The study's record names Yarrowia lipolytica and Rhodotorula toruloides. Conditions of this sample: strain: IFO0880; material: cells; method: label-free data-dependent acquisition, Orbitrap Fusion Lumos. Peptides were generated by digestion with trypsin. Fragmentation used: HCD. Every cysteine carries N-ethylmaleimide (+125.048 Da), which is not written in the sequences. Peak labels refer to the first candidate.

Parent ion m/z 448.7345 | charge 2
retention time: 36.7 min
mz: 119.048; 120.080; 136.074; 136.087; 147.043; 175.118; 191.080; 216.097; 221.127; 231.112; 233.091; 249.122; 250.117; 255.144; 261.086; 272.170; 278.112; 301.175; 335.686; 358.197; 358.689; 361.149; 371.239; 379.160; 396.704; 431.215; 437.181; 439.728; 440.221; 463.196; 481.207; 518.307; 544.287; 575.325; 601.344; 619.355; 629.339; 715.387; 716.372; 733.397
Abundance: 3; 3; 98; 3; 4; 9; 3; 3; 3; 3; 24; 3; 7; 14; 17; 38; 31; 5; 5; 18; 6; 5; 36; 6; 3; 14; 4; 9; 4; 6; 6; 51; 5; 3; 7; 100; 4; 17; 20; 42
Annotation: 120.080 -> F immonium; 136.074 -> Y immonium; 175.118 -> y1; 216.097 -> int NT; 221.127 -> int TF-CO; 231.112 -> int TF-H2O; 249.122 -> int TF; 250.117 -> a2; 255.144 -> y2-NH3; 261.086 -> b2-NH3; 272.170 -> y2; 278.112 -> b2; 301.175 -> y5-H2O 2+; 358.197 -> y6-H2O 2+; 358.689 -> y6-NH3 2+; 361.149 -> b3-H2O; 371.239 -> y3; 379.160 -> b3; 439.728 -> p-H2O 2+; 440.221 -> p-NH3 2+; 518.307 -> y4; 601.344 -> y5-H2O; 619.355 -> y5; 715.387 -> y6-H2O; 716.372 -> y6-NH3; 733.397 -> y6
Rank 1: YNTFVPR (prob. 99%)
Bonds covered: 6 of 6
Precursor neutral mass: 895.454 Da
Order not fixed by the main ion series: none